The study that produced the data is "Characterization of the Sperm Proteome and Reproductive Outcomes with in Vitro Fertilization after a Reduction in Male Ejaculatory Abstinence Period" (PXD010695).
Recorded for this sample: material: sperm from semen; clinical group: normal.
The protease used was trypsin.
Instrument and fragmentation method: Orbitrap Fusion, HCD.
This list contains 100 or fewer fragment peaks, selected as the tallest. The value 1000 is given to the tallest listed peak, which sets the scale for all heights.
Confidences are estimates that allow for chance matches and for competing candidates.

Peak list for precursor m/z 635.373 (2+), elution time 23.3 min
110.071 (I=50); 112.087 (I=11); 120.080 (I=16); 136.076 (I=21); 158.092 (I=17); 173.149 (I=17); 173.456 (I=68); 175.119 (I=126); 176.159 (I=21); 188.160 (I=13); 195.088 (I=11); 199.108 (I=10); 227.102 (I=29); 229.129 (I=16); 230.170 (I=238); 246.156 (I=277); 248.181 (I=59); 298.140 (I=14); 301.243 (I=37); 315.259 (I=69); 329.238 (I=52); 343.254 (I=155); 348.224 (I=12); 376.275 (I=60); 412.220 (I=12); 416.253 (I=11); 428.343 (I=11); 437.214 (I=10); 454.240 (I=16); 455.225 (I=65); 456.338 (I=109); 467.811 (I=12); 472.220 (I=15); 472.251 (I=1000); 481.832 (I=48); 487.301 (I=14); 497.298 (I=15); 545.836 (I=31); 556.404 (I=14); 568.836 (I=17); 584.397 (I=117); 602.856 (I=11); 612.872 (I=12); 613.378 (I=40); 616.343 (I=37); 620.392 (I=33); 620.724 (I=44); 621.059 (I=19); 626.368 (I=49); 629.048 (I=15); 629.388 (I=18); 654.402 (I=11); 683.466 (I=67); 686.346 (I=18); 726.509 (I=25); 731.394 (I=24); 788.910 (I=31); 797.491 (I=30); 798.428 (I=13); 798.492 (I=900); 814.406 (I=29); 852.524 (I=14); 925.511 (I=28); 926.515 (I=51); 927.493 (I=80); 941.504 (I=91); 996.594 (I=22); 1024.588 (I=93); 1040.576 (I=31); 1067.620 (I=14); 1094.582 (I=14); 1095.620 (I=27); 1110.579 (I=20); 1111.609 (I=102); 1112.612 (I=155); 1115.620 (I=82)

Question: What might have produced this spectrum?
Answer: [+229.1629]-LLQVDPEAR [near certain, 99%]

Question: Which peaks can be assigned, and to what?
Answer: 112.087 = imm. R-17, 158.092 = y1-17, 175.119 = y1, 199.108 = internal PE-28, 227.102 = internal PE, 229.129 = y2-17, 230.170 = intact tag, 246.156 = y2, 298.140 = internal PEA, 315.259 = a1, 343.254 = b1, 428.343 = a2, 454.240 = y4-18, 455.225 = y4-17, 456.338 = b2, 472.251 = y4, 556.404 = a3, 584.397 = b3, 626.368 = p-18^2, 683.466 = b4, 686.346 = y6, 798.492 = b5, 814.406 = y7, 927.493 = y8, 996.594 = a7, 1024.588 = b7, 1095.620 = b8

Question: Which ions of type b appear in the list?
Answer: b1, b2, b3, b4, b5, b7 and b8.